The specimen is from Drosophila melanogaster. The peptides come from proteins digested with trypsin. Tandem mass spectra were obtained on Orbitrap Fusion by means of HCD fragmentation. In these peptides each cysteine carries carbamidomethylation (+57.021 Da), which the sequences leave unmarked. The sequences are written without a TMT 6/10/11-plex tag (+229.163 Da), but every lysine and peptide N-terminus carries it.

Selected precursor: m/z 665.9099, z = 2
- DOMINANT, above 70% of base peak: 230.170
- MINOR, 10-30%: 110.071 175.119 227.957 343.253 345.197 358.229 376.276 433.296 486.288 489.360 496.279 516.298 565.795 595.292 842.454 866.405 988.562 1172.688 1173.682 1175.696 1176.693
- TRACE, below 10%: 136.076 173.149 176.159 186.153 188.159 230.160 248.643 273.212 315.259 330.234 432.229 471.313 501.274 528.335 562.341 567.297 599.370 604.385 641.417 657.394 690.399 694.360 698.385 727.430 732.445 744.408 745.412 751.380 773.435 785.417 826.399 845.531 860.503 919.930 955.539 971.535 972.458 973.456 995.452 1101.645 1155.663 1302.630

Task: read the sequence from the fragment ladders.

The precursor's neutral mass is 1329.805 Da, given m/z 665.9099 and charge 2+.

y series, C-terminal residue first, counted from water plus a proton (19.018):
y1 376.276: +357.258 = K(+229.16)
y2 433.296: +57.020 = G
y3 562.341: +129.045 = E
y4 690.399: +128.058 = Q
y6 860.503: +170.104 = tentatively A + V, or G + L/I, order unknown
y7 988.562: +128.059 = Q
Difference between MH+ and the last y ion: 342.25 = L/I with the terminal +229.16

Here is the b series, read from the N-terminus and starting from a proton (1.007):
b1 343.253: +342.246 = L/I with the terminal +229.16
b2 471.313: +128.060 = Q
b3 528.335: +57.022 = G
b4 641.417: +113.082 = L/I
b? 955.539: +314.122 = tentatively Q + W, order unknown
Delta mass, final b ion to full peptide (MH+ minus water): 357.26 = K(+229.16)

Matched peptide: IQGIQEGK. Calculated mass: 1329.802 Da. The steps do not tell L from I, so the letters chosen there are not shown by the ladders.

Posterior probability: 0.99
Identified fragments: 230.170 (whole tag) | 315.259 (a1) | 343.253 (b1) | 376.276 (y1) | 433.296 (y2) | 471.313 (b2) | 528.335 (b3) | 562.341 (y3) | 641.417 (b4) | 657.394 (parent-NH3^2) | 690.399 (y4) | 860.503 (y6) | 955.539 (b7) | 971.535 (y7-NH3) | 988.562 (y7)